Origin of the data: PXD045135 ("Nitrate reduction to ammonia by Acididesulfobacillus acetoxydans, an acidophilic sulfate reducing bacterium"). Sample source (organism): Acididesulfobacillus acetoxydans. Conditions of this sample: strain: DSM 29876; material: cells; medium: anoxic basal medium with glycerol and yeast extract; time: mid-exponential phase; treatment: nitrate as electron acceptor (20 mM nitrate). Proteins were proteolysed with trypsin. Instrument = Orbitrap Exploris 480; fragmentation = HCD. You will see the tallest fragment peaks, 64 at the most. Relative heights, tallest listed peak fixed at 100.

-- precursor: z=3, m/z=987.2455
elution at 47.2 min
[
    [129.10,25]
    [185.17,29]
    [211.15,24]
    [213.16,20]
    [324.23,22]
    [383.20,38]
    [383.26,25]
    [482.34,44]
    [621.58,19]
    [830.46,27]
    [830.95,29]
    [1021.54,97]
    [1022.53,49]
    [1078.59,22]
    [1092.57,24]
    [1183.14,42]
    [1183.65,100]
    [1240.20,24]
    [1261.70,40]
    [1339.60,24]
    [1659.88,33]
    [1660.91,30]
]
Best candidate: VLLGVLPLLPGLDPEATPAENSSLIFRK
Certainty: very likely
Elemental formula: C137H227N33O39
Theoretical neutral mass: 2958.6794 Da
Mass error: +11.9 ppm
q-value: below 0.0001
Source protein: Conserved protein (DEACI_2003, A0A8S0XWX5)
Location: 32-59
Organism: Acididesulfobacillus acetoxydans
Labelled peaks:
[
    [129.10,25] [y(1)-H2O]
    [185.17,29] [a(2)]
    [211.15,24] [unassigned]
    [213.16,20] [b(2)]
    [324.23,22] [internal-LPL]
    [383.20,38] [internal-PGLD]
    [383.26,25] [b(4)]
    [482.34,44] [b(5)]
    [621.58,19] [unassigned]
    [830.46,27] [unassigned]
    [830.95,29] [unassigned]
    [1021.54,97] [y(19)++]
    [1022.53,49] [unassigned]
    [1078.59,22] [unassigned]
    [1092.57,24] [unassigned]
    [1183.14,42] [y(22)++]
    [1183.65,100] [y(22)++ isotope]
    [1240.20,24] [unassigned]
    [1261.70,40] [y(11)]
    [1339.60,24] [unassigned]
    [1659.88,33] [y(15)]
    [1660.91,30] [unassigned]
]